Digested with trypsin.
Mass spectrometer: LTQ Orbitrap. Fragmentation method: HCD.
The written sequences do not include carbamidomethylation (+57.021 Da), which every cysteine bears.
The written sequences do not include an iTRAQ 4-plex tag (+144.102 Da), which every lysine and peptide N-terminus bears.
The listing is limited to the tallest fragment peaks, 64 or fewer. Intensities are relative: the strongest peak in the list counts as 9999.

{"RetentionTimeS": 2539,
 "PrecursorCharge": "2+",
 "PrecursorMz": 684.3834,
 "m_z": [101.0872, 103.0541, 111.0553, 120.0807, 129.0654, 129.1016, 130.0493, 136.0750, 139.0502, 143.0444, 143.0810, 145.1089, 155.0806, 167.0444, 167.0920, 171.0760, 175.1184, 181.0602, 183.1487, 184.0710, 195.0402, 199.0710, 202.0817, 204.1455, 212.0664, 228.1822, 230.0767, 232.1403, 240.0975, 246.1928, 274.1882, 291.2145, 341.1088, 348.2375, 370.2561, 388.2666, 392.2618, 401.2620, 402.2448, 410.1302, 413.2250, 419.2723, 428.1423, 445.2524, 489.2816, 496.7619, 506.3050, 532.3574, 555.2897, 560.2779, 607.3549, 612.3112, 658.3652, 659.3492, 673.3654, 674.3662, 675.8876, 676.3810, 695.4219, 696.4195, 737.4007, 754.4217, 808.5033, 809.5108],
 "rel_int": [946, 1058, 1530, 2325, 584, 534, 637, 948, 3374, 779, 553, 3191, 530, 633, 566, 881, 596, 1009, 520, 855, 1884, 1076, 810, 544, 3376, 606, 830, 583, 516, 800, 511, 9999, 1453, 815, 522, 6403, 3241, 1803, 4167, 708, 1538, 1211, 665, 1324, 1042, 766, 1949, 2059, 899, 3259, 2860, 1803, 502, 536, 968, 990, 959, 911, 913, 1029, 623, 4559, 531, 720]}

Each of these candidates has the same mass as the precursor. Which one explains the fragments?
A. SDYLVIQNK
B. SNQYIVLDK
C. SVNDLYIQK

Best fit: C
The counts of b and y ions that match are 2 for A, 2 for B and 9 for C.

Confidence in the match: good
Marked peaks:
136.0750	imm Y
145.1089	cleaved tag
204.1455	a1
232.1403	b1
274.1882	y1-NH3
291.2145	y1
401.2620	y2-H2O
402.2448	y2-NH3
419.2723	y2
445.2524	b3
532.3574	y3
560.2779	b4
673.3654	b5
695.4219	y4
808.5033	y5